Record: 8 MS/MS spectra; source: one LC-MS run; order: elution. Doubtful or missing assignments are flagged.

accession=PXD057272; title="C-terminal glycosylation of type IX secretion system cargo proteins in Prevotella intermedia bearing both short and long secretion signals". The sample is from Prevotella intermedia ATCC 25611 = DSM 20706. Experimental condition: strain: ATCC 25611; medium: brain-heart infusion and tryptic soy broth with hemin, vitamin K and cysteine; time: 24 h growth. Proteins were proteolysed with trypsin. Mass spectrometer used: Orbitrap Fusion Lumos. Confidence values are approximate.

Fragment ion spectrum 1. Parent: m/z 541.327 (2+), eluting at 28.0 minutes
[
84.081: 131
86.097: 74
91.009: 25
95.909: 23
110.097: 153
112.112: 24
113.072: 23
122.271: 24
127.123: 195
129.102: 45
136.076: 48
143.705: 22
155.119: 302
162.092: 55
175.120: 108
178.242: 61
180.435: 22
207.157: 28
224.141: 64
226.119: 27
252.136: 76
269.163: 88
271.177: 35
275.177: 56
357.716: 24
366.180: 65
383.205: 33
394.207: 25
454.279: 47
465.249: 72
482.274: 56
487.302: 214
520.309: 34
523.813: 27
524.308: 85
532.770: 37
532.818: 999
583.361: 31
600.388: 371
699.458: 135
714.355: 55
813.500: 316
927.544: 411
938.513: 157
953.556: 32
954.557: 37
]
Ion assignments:
- y1, 175.120
- y4, 487.302
- y5, 600.388
- y6, 699.458
- y7, 813.500
- y8, 927.544
- b1, 155.119
- b2, 269.163
- b3, 383.205
- b4, 482.274
- b8++, 454.279
- y2-NH3, 271.177
- y5-NH3, 583.361
- b2-NH3, 252.136
- b3-NH3, 366.180
- b4-NH3, 465.249
- a1, 127.123
- precursor-NH3++, 532.818
- immonium K-NH3, 84.081
- immonium L/I, 86.097
Sequences that fit: {"[+26.0157]-KNNVIAQLR": "90%"}
Explained intensity: 76%
Residues the ladder does not order: A6-L8

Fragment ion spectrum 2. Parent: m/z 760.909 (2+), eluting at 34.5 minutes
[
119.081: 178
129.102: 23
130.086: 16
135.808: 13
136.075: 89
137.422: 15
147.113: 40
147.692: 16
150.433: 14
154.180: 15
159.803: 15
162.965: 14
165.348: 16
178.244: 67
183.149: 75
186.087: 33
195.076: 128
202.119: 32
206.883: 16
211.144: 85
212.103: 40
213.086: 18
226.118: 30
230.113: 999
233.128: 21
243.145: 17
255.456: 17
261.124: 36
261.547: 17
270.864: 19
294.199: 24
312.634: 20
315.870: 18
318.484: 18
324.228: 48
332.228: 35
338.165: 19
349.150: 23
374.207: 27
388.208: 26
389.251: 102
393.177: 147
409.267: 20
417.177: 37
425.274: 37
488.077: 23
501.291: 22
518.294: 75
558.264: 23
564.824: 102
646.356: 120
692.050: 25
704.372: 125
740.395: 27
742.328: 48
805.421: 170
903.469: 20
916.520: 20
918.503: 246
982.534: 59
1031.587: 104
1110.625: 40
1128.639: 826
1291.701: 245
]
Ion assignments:
- y1, 147.113
- y2, 332.228
- y3, 389.251
- y4, 518.294
- y5, 704.372
- y6, 805.421
- y7, 918.503
- y8, 1031.587
- y9, 1128.639
- y9++, 564.824
- y10, 1291.701
- y10++, 646.356
- b2, 230.113
- b3, 393.177
- y1-H2O, 129.102
- y1-NH3, 130.086
- y9-H2O, 1110.625
- b2-H2O, 212.103
- b2-NH3, 213.086
- a2, 202.119
- int PI-CO, 183.149
- int PI, 211.144
- int YP-CO, 233.128
- int GK[+57.0215], 243.145
- int YP, 261.124
- int PIL, 324.228
- int YPI, 374.207
- int TWE, 417.177
- int PILT, 425.274
- int WEGK[+57.0215], 558.264
- int PILTWE, 740.395
- immonium Y, 136.075
Sequences that fit: {"TQYPILTWEGK[+57.0215]K": "75%"}

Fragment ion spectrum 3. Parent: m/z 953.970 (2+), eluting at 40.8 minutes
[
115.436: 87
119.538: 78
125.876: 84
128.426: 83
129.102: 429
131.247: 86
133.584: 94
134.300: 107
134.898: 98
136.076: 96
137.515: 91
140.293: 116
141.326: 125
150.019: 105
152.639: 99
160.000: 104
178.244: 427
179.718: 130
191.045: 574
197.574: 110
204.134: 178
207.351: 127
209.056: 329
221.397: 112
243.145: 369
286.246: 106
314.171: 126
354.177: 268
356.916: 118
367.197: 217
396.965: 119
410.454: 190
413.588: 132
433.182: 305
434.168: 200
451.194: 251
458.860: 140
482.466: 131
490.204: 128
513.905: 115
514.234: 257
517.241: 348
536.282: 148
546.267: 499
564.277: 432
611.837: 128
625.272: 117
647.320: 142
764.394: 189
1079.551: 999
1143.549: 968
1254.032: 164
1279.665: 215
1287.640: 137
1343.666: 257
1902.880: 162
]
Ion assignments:
- y2, 204.134
- y3, 367.197
- y4, 514.234
- y10, 1143.549
- y12, 1343.666
- b2, 209.056
- b4, 451.194
- b5, 564.277
- b7, 764.394
- y1-H2O, 129.102
- y10-CH4SO, 1079.551
- y12-CH4SO, 1279.665
- b2-H2O, 191.045
- b4-H2O, 433.182
- b4-NH3, 434.168
- b5-H2O, 546.267
- b6-H2O, 647.320
- a5, 536.282
- int NK, 243.145
- int PAGQ, 354.177
- int PAGQY, 517.241
- immonium Y, 136.076
Sequences that fit: {"EGNKITVPAGQYIM[+15.9949]YGK and a sodium ion in place of a proton (+21.982 Da), position not fixed by the fragments": "40%"}

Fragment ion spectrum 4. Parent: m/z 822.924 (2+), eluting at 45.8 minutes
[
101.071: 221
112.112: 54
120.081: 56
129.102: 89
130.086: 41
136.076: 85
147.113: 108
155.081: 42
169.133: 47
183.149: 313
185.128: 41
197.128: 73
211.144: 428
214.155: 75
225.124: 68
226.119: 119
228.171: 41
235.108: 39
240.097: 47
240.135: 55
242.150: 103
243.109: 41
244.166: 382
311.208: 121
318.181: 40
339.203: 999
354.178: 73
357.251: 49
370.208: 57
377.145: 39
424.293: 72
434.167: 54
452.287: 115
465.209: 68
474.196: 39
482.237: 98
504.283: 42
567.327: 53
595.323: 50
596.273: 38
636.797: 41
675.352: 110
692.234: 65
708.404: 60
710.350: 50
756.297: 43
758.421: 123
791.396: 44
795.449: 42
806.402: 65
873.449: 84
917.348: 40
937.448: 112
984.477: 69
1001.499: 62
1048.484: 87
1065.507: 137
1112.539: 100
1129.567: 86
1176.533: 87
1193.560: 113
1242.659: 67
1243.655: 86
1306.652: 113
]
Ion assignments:
- y1, 147.113
- y2, 244.166
- y3, 357.251
- y4, 504.283
- y6, 675.352
- y8, 937.448
- y9, 1065.507
- y10, 1193.560
- y11, 1306.652
- b2, 211.144
- b3, 339.203
- b4, 452.287
- b6, 708.404
- y1-H2O, 129.102
- y1-NH3, 130.086
- y7-CH4SO, 758.421
- y8-CH4SO, 873.449
- y9-CH4SO, 1001.499
- y9-NH3, 1048.484
- y10-CH4SO, 1129.567
- y10-NH3, 1176.533
- b7-NH3, 806.402
- a1, 112.112
- a2, 183.149
- a3, 311.208
- a4, 424.293
- int QL-CO, 214.155
- int QL, 242.150
- int QLQ, 370.208
- int DFGN, 434.167
- immonium Q, 101.071
- immonium F, 120.081
Sequences that fit: {"[+26.0157]-LAQLQQDFGNM[+15.9949]LPK": "85%"}
Explained intensity: 71%
Residues the ladder does not order: L1-A2, D7-F8, G9-N10

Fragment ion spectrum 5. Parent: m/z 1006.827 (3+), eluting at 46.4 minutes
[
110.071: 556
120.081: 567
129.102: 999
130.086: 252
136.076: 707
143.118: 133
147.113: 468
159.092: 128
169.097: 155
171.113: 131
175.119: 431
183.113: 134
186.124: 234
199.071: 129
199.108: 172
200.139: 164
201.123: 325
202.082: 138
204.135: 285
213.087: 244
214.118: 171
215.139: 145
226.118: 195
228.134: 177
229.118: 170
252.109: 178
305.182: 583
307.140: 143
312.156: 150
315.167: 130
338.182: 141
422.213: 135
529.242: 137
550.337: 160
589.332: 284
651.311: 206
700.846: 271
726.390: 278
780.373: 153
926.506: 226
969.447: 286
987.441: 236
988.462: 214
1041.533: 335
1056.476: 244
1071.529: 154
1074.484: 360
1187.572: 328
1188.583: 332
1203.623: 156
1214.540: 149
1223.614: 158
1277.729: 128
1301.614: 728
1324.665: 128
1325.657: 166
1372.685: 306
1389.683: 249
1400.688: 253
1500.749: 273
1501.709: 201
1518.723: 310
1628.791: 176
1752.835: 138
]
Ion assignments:
- y1, 147.113
- y2, 204.135
- y3, 305.182
- y6, 589.332
- y7, 726.390
- y9, 926.506
- y10, 1041.533
- y13, 1389.683
- y14, 1518.723
- b9, 1074.484
- b10, 1187.572
- b11, 1301.614
- b11++, 651.311
- b12, 1400.688
- b12++, 700.846
- b14, 1628.791
- y1-H2O, 129.102
- y1-NH3, 130.086
- y2-H2O, 186.124
- y14-NH3, 1501.709
- b2-H2O, 213.087
- b3-H2O, 312.156
- b8-H2O, 969.447
- b9-H2O, 1056.476
- a12, 1372.685
- int VA-CO, 143.118
- int VA, 171.113
- int TV-H2O, 183.113
- int IN-CO, 200.139
- int TV, 201.123
- int SN, 202.082
- int NV, 214.118
- int IN, 228.134
- int VE, 229.118
- int HN, 252.109
- int SIN, 315.167
- int SLH, 338.182
- int HNAV, 422.213
- immonium H, 110.071
- immonium F, 120.081
- immonium W, 159.092
- b10 13C, 1188.583
Sequences that fit: {"ETVAERWDSINVVESNFDSLHNAVTGK with an M+1 precursor": "99%"}
Explained intensity: 73%
Residues the ladder does not order: E1-S9, S15-F17, S19-L20, N22-V24

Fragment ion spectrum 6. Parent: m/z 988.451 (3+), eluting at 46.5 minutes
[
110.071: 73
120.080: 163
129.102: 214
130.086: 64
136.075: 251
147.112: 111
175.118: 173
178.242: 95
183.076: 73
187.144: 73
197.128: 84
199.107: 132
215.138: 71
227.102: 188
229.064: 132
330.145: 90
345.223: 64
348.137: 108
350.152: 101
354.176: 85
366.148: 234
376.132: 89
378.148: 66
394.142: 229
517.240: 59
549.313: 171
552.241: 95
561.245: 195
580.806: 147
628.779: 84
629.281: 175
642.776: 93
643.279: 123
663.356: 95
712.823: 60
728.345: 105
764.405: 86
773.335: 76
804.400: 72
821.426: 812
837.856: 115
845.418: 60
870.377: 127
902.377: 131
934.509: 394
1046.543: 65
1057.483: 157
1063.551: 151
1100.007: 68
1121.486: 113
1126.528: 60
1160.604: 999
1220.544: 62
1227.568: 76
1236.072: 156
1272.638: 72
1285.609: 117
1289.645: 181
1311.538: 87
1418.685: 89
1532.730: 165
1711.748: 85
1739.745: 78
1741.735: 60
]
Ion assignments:
- y1, 175.118
- y3, 345.223
- y5, 549.313
- y6, 663.356
- y7, 764.405
- y8, 821.426
- y9, 934.509
- y10, 1063.551
- y11, 1160.604
- y11++, 580.806
- y12, 1289.645
- y13, 1418.685
- y15, 1532.730
- y22++, 1236.072
- y23++, 1285.609
- b3, 394.142
- b9, 1121.486
- b9++, 561.245
- b10++, 642.776
- b13++, 773.335
- b14++, 837.856
- b15++, 902.377
- y8-NH3, 804.400
- y22-NH3++, 1227.568
- b2-CH4SO, 183.076
- b2-H2O, 229.064
- b3-CH4SO, 330.145
- b3-H2O, 376.132
- b9-CH4SO, 1057.483
- b9-H2O++, 552.241
- b10-CH4SO, 1220.544
- b15-CH4SO, 1739.745
- a3, 366.148
- int EP-CO, 199.107
- int EP, 227.102
- immonium H, 110.071
- immonium F, 120.080
- immonium Y, 136.075
- b10++ 13C, 643.279
Sequences that fit: {"[+42.0106]-M[+15.9949]GFVGYRHDYFGGEEPEIGTNGFGLR": "85%"}
Explained intensity: 75%
Residues the ladder does not order: M1-F3, G5-D9, G22-F23, G24-L25

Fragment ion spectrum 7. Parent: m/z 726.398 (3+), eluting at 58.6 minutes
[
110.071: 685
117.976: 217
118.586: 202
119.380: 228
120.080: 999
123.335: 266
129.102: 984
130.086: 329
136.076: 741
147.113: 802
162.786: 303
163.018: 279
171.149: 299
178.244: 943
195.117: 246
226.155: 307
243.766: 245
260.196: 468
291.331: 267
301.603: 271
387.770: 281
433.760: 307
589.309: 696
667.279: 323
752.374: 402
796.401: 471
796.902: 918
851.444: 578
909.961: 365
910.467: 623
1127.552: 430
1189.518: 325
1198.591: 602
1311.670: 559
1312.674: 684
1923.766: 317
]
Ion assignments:
- y1, 147.113
- y2, 260.196
- y8++, 433.760
- b5, 589.309
- b6, 752.374
- b7, 851.444
- b9, 1127.552
- b10, 1198.591
- b11, 1311.670
- b13++, 796.401
- b16++, 909.961
- y1-H2O, 129.102
- y1-NH3, 130.086
- immonium H, 110.071
- immonium F, 120.080
- immonium Y, 136.076
- b16++ 13C, 910.467
- b11 13C, 1312.674
Sequences that fit: {"RGFEVYVFEALHE[+14.0157]IGGVLK": "85%"}
Explained intensity: 63%
Residues the ladder does not order: R1-V5, F8-E9, H12-E13, I14-G16

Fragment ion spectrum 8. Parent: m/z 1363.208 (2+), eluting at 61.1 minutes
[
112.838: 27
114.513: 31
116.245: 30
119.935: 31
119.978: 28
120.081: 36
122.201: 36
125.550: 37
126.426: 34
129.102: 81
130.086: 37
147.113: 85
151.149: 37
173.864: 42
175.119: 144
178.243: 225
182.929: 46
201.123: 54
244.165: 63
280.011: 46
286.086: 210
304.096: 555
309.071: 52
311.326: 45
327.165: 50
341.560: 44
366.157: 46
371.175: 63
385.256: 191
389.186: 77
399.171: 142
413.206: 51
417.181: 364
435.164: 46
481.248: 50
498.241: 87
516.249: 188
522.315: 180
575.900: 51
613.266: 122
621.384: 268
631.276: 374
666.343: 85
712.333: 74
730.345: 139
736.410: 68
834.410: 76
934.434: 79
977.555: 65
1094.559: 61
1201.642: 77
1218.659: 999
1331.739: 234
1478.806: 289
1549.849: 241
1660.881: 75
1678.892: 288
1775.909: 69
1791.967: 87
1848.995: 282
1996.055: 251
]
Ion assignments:
- y1, 175.119
- y3, 385.256
- y4, 522.315
- y5, 621.384
- y6, 736.410
- y8, 977.555
- y11, 1218.659
- y12, 1331.739
- y13, 1478.806
- y14, 1549.849
- y15, 1678.892
- y16, 1791.967
- y17, 1848.995
- y18, 1996.055
- b3, 304.096
- b4, 417.181
- b5, 516.249
- b6, 631.276
- b7, 730.345
- b9, 934.434
- y11-NH3, 1201.642
- y15-H2O, 1660.881
- b3-H2O, 286.086
- b4-H2O, 399.171
- b5-H2O, 498.241
- b6-H2O, 613.266
- b7-CH4SO, 666.343
- b7-H2O, 712.333
- a4, 389.186
- immonium F, 120.081
Sequences that fit: {"[+42.0106]-GGM[+15.9949]IVDVFGIEAFLPGSQIDVHPIR": "90%"}
Explained intensity: 79%
Residues the ladder does not order: G1-M3, P15-S17, Q18-I19, P23-I24